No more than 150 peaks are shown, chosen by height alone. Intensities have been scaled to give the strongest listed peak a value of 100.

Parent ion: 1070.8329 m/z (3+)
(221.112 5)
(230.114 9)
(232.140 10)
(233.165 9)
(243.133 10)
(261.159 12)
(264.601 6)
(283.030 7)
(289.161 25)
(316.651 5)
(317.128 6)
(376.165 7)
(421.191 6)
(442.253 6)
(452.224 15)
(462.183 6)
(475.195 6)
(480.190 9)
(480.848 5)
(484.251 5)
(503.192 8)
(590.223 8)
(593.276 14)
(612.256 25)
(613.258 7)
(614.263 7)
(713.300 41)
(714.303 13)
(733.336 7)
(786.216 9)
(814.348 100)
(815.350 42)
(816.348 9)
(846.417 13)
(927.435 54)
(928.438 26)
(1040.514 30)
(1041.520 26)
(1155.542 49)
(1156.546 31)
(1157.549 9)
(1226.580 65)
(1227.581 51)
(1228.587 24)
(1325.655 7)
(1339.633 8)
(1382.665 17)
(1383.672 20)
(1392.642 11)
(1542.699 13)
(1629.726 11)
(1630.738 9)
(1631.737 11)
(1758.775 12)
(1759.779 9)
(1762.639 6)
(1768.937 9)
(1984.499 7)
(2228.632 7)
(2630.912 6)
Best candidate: IFC(+57.02)TAGPVSSATFLESC(+57.02)GVADLITTC(+57.02)YGGR
Chance of being right: 99%
Could also be: n/a
Chemical formula: C138H216N36O46S3
Precursor error: -2.0 ppm
Share of listed intensity explained: 86%
Backbone bonds with an ion: 20 of 29
From protein: Glycerol-3-phosphate dehydrogenase [NAD(+)] (GPD1, A0A671W6R1)
Residues: 242-271
What each peak is: 230.114 internal TAG, 232.140 y2, 233.165 a2, 243.133 internal LE, 261.159 b2, 289.161 y3, 317.128 internal C(+57.02)GV, 421.191 b3, 452.224 y4, 480.190 internal FC(+57.02)TA, 593.276 b5, 612.256 y5, 613.258 y5 isotope, 713.300 y6, 714.303 y6 isotope, 814.348 y7, 815.350 y7 isotope, 816.348 y7 2nd isotope, 846.417 b8, 927.435 y8, 928.438 y8 isotope, 1040.514 y9, 1041.520 y9 isotope, 1155.542 y10, 1156.546 y10 isotope, 1157.549 y10 2nd isotope, 1226.580 y11, 1227.581 y11 isotope, 1228.587 y11 2nd isotope, 1325.655 y12, 1339.633 b13, 1382.665 y13, 1383.672 y13 isotope, 1542.699 y14, 1629.726 y15, 1630.738 y15 isotope, 1631.737 y15 2nd isotope, 1758.775 y16, 1759.779 y16 isotope

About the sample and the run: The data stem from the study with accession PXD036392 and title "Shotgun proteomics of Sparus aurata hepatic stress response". The sample under study is from Sparus aurata. Sample conditions: material: liver; trial: net handling; time: 45 days. Protein digestion was performed with trypsin. Acquired on Q Exactive.